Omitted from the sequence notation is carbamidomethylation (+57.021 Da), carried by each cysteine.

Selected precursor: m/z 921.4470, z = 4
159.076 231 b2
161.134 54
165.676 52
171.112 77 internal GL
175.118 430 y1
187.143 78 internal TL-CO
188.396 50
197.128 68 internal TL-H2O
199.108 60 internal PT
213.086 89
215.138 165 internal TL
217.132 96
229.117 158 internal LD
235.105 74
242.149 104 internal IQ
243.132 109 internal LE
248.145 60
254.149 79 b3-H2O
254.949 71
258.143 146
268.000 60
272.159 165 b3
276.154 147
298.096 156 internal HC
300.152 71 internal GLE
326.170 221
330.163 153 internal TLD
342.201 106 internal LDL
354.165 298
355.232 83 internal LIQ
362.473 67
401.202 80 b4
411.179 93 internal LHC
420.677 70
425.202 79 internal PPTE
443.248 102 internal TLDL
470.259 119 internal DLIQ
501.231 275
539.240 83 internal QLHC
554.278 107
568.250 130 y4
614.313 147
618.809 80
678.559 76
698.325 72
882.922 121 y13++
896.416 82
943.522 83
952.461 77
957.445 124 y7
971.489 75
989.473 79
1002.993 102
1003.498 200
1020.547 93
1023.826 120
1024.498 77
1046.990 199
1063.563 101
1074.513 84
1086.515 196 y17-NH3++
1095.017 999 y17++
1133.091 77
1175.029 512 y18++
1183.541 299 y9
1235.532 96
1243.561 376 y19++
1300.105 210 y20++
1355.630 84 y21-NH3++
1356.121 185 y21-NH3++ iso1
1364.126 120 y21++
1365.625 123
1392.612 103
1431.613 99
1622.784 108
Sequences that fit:
1. TGLETLDLIQLHCPPTEVYYRPEIFEMFDR (highly likely, 90%)
Elemental formula: C167H252N40O50S2; Theoretical neutral mass: 3681.7847 Da; Mass error: -7.0 ppm; Bond coverage: 13 of 29; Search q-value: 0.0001; Taxon: Flavobacterium johnsoniae

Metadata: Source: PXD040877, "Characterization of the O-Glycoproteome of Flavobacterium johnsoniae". The sample material stems from Flavobacterium johnsoniae UW101. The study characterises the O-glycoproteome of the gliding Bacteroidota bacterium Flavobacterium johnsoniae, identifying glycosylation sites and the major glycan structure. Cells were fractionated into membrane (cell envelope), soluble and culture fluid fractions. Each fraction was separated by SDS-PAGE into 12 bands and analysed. Conditions of this sample: strain: UW101; material: soluble fraction; extract: SDS-PAGE gel bands, trypsin digest. For digestion, trypsin was used. These spectra were measured on Orbitrap Fusion Lumos.